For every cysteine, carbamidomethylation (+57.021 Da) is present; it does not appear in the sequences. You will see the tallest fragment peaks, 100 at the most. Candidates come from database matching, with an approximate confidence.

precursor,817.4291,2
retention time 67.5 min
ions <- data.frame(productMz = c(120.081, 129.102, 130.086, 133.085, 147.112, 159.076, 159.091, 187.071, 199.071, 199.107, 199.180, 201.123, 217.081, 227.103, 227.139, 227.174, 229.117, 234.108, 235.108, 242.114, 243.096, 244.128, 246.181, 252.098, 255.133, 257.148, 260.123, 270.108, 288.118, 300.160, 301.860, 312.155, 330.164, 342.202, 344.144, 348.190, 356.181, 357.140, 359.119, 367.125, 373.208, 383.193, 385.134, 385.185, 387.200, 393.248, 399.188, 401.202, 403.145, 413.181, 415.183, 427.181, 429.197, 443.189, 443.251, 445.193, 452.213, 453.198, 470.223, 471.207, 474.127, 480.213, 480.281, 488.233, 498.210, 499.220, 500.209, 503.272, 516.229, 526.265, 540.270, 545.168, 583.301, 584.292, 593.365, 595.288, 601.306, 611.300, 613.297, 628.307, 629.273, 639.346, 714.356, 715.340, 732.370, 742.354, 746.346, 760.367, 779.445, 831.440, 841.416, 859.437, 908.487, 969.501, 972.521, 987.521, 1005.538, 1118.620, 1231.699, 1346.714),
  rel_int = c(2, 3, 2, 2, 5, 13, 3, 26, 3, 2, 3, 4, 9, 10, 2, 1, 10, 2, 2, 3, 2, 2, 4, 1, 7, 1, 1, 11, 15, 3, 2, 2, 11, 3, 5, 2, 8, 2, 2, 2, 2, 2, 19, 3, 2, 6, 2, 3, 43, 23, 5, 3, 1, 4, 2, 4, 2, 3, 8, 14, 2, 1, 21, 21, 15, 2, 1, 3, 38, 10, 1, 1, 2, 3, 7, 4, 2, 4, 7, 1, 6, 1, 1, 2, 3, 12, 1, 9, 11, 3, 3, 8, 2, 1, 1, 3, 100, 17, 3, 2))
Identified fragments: 147.112 -> y1; 246.181 -> y2; 393.248 -> y3; 480.281 -> y4; 593.365 -> y5; 779.445 -> y6; 908.487 -> y7; 1005.538 -> y8; 503.272 -> y8^2+; 1118.620 -> y9; 1231.699 -> y10; 187.071 -> b2; 288.118 -> b3; 403.145 -> b4; 516.229 -> b5; 129.102 -> y1-H2O; 130.086 -> y1-NH3; 987.521 -> y8-H2O; 270.108 -> b3-H2O; 385.134 -> b4-H2O; 611.300 -> b6-H2O; 159.076 -> a2; 260.123 -> a3; 488.233 -> a5; 199.071 -> internal TD-H2O; 199.107 -> internal PE-CO; 199.180 -> internal LI-CO; 201.123 -> internal LS; 217.081 -> internal TD; 227.103 -> internal PE; 227.174 -> internal LI; 229.117 -> internal DL; 235.108 -> internal SF; 312.155 -> internal TDL-H2O; 330.164 -> internal TDL; 342.202 -> internal DLI; 348.190 -> internal LSF; 387.200 -> internal WLS; 401.202 -> internal ATDL; 413.181 -> internal PEW; 443.251 -> internal TDLI; 526.265 -> internal IPEW; 613.297 -> internal PEWLS; 760.367 -> internal PEWLSF; 120.081 -> immonium F; 159.091 -> immonium W
Putative peptide: DATDLIPEWLSFVK
ID confidence: very strong, 99%
Alternatives: none in contention
Mods: none
Monoisotopic mass: 1632.8399 Da
Precursor error: +2.3 ppm
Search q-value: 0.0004
Specificity: one end was not made by the enzyme
Order not fixed by the main ion series: D1-A2

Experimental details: Digestion enzyme: trypsin. The peptide ions were fragmented by HCD; the mass spectrometer was Q Exactive.